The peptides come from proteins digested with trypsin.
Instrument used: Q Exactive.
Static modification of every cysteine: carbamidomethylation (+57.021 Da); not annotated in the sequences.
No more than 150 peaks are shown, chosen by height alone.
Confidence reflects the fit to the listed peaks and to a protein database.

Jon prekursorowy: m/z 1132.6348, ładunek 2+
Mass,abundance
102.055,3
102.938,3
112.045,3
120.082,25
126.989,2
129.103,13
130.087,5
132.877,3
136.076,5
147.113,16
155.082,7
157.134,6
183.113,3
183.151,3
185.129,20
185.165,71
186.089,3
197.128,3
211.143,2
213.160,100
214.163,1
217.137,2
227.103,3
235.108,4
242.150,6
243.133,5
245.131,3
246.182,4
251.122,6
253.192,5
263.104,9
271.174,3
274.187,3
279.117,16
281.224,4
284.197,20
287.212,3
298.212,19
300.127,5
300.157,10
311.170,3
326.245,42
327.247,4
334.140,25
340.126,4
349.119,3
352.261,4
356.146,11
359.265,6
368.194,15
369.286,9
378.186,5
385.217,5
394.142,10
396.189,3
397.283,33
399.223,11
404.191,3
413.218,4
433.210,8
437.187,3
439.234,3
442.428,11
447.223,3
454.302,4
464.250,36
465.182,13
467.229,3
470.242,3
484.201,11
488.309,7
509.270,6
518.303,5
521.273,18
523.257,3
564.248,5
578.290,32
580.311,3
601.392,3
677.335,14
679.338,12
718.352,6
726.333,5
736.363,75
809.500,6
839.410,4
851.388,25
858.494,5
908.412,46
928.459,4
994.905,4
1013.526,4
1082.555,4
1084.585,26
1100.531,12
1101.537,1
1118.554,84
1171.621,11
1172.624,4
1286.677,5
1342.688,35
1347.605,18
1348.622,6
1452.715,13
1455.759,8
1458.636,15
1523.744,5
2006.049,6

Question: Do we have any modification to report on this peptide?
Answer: No modifications to list.

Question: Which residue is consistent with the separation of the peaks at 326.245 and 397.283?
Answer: The gap amounts to 71.038; the matching residue is alanine (A) at residue mass 71.037.

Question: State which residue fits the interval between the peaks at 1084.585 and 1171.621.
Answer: The observed gap, 87.036, agrees with the residue mass of serine (S), 87.032.

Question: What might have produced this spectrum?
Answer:
- IVIALGGNALGNSPEEQLELVK, probability 99%

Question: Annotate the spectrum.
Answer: {"102.055": "imm(E)", "129.103": "y1-H2O", "130.087": "y1-NH3", "147.113": "y1", "185.165": "a2", "213.160": "b2", "214.163": "b2 iso1", "242.150": "internal-ALG", "246.182": "y2", "284.197": "internal-VIA", "298.212": "internal-IAL", "326.245": "b3", "327.247": "b3 iso1", "356.146": "internal-PEE", "359.265": "y3", "369.286": "a4", "397.283": "b4", "488.309": "y4", "601.392": "y5", "726.333": "internal-PEEQLE", "858.494": "y7", "1084.585": "y9", "1171.621": "y10", "1172.624": "y10 iso1", "1342.688": "y12", "1455.759": "y13"}